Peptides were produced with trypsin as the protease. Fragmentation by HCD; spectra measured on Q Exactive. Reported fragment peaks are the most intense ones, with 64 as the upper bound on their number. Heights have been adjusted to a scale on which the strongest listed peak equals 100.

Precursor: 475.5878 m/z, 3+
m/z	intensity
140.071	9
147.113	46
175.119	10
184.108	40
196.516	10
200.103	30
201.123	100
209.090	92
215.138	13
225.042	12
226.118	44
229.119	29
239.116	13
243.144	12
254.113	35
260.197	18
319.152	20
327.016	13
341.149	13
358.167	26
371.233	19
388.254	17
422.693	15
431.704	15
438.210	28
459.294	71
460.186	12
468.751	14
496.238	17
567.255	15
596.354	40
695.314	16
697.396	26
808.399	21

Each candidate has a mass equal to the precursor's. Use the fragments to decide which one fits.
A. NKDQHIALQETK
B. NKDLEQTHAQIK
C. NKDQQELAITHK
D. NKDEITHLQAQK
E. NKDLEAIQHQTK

The answer is B.

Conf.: 99%
Peak annotations: y4 459.294, y1 147.113, b2-NH3 226.118, y5 596.354, int. QTHA 438.210, b3 358.167, y6 697.396, y3-NH3 371.233, y2 260.197, y3 388.254, y8-H2O²⁺ 468.751, b3-NH3 341.149, b2 243.144